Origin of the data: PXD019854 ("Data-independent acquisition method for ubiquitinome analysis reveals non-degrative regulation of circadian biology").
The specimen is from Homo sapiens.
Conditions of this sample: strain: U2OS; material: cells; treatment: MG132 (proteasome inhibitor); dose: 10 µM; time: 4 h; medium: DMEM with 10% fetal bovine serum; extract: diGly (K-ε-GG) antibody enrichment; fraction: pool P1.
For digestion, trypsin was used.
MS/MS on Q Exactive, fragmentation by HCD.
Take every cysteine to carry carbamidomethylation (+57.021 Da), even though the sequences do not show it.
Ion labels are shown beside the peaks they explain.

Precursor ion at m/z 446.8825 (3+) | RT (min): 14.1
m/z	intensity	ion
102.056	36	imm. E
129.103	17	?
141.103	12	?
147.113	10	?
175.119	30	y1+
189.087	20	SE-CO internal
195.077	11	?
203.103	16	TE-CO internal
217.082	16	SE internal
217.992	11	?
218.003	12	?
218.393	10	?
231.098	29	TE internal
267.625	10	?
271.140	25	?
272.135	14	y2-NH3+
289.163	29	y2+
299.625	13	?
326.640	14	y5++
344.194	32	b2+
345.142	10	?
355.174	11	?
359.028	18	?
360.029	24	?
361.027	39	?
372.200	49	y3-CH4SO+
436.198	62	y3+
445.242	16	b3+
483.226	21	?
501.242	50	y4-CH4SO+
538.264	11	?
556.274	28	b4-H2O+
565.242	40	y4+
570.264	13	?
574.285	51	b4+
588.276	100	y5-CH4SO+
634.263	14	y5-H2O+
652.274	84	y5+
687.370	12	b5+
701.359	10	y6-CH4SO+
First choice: TK[GG]TEISEM[Oxidation]NR - secure, 99%
Mods: a diglycine remnant of ubiquitin on K2 and oxidation on M8
Molecular formula: C52H91N17O22S
Theoretical neutral mass: 1337.6245 Da
Matched intensity: 73%
Backbone bonds with an ion: 8 of 9
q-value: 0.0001
Measured neutral mass: 1337.626 Da
Stretches of unproven order: T1-K2